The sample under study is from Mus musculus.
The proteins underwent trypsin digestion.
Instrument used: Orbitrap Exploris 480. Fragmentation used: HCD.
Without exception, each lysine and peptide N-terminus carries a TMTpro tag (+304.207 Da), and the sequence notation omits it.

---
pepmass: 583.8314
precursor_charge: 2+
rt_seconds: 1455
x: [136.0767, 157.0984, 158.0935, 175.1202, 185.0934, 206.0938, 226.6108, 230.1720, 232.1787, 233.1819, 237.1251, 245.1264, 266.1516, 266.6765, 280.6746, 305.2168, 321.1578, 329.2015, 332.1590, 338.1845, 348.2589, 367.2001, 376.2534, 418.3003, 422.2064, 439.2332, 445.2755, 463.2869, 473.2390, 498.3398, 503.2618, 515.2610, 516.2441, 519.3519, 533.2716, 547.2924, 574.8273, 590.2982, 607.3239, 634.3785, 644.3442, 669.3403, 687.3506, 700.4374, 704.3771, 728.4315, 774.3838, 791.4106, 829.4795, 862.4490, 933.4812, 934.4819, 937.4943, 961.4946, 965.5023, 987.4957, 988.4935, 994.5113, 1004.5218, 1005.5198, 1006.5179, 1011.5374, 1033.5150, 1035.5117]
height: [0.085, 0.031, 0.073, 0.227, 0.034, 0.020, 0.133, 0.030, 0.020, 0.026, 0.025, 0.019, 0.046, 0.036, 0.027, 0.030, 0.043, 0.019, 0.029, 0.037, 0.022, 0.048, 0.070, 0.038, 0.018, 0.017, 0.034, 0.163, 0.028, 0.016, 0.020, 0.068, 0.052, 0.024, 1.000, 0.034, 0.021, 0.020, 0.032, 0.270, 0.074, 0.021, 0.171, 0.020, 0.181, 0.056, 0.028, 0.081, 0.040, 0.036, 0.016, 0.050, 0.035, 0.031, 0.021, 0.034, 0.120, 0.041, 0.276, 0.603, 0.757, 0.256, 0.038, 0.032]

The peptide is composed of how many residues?
The peptide has 8 residues.

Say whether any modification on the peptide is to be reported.
No, there is none to report.

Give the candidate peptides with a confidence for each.
  ASPPATYR	very high

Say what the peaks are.
imm Y: 136.0767
y(1)-NH3: 158.0935
y(1): 175.1202
internal PPA: 266.1516
whole tag: 305.2168
y(2)-NH3: 321.1578
y(2): 338.1845
a(1): 348.2589
internal PPAT: 367.2001
b(1): 376.2534
y(3)-NH3: 422.2064
y(3): 439.2332
b(2)-H2O: 445.2755
b(2): 463.2869
precursor-H2O²⁺: 574.8273
y(5)-NH3: 590.2982
y(5): 607.3239
y(6)-NH3: 687.3506
a(5): 700.4374
y(6): 704.3771
b(5): 728.4315
y(7)-NH3: 774.3838
y(7): 791.4106
b(6): 829.4795

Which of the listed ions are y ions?
y1, y2, y3, y5, y6 and y7.

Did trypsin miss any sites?
No site was missed.

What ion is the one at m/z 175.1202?
Ion y(1) is the peak at m/z 175.1202: the last residue (R), charge 1+.